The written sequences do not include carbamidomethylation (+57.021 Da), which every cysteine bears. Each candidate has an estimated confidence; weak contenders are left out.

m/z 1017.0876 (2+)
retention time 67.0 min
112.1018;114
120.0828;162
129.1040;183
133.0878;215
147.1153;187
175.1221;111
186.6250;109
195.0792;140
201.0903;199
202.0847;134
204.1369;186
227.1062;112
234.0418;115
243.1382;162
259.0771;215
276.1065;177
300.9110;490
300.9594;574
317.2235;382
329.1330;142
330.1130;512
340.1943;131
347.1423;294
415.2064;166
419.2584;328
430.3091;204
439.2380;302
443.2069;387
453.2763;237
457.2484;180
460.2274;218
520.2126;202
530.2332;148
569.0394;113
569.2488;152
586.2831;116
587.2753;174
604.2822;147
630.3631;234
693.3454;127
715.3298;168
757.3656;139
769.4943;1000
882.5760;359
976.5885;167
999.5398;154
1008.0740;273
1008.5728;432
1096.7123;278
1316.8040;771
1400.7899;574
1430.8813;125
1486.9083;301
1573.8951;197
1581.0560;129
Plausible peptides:
1. QM[Oxidation]ALSGIGYTILPELIIGK (99%)
PTMs: oxidation on M2
Calculated mass: 2032.1279 Da
Error: +16.1 ppm
Intensity explained: 57%
Bond coverage: 13 of 18
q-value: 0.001
Measured neutral mass: 2032.161 Da
Stretches of unproven order: Q1-M2, G8-Y9, T10-I11, P13-L15
Ion assignments: 129.1040 = y1-H2O, 147.1153 = y1, 204.1369 = y2, 227.1062 = int PE, 243.1382 = int EL, 259.0771 = b2-NH3, 276.1065 = b2, 317.2235 = y3, 329.1330 = b3-H2O, 330.1130 = b3-NH3, 340.1943 = int LPE, 347.1423 = b3, 430.3091 = y4, 443.2069 = b4-NH3, 453.2763 = int ILPE, 460.2274 = b4, 530.2332 = b5-NH3, 586.2831 = b6-H2O, 604.2822 = b6, 757.3656 = b8-NH3, 769.4943 = y7, 882.5760 = y8, 1008.0740 = parent-H2O++, 1008.5728 = parent-NH3++, 1096.7123 = y10, 1316.8040 = y12, 1486.9083 = y14

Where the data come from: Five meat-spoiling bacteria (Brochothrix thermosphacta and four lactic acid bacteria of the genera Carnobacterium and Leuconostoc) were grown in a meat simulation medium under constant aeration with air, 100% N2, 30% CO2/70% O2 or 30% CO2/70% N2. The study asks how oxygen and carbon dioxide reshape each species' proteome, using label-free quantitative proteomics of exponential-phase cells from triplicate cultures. Sample conditions: material: bacterial cells; medium: meat simulation medium; time: exponential growth phase. Proteolysis was carried out with trypsin. Peptides were fragmented with HCD and the spectra were recorded on Q Exactive HF-X.